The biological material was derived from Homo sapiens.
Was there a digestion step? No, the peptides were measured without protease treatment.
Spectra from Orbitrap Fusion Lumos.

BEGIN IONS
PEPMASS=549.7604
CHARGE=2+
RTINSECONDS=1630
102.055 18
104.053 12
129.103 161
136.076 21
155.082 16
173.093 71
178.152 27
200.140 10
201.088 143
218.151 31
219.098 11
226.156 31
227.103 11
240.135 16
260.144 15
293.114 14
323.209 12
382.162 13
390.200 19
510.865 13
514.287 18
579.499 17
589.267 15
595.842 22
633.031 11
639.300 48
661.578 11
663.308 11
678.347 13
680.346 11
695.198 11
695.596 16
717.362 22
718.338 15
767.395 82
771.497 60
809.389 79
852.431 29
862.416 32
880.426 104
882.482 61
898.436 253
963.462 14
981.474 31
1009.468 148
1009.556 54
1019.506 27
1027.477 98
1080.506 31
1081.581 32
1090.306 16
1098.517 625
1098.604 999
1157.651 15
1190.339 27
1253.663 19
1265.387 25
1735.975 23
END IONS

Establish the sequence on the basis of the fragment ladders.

The precursor ion at m/z 549.7604 carries charge 2+, so its neutral mass is 1097.506 Da.

y series, C-terminal residue first, counted from water plus a proton (19.018):
y2 219.098: +200.080 = maybe A + E, or C + P; order not shown
y3 382.162: +163.064 = Y
y5 639.300: +257.138 = maybe E + K, or R + T; order not shown
y6 767.395: +128.095 = K
y7 898.436: +131.041 = M
y8 1027.477: +129.041 = E
From the last y ion up to MH+: 71.04 = A

Reading the b ions from the N-terminus, with a proton (1.007) as the start:
b2 201.088: +200.081 = maybe A + E, or C + P; order not shown
b? 589.267: +388.179 = an unassigned stretch
b? 717.362: +128.095 = K
b? 880.426: +163.064 = Y
b? 1009.468: +129.042 = E
Gap from the last b ion to MH+ - H2O: 71.03 = A

Across the two ladders, b 589.267 to the complement of y 639.300: 129.05 = E

The peptide assignment is AEMKEKYEA, for which the calculated mass is 1097.506 Da.

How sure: 99%
Peak identities: 1098.517 = p, 898.436 = y(7), 1009.468 = b(8), 201.088 = b(2), 880.426 = b(7), 1027.477 = y(8), 767.395 = y(6), 173.093 = a(2), 639.300 = y(5), 862.416 = b(7)-H2O, 981.474 = a(8), 852.431 = a(7), 717.362 = b(6), 136.076 = Imm-Y, 102.055 = Imm-E, 589.267 = b(5), 382.162 = y(3), 104.053 = Imm-M, 219.098 = y(2)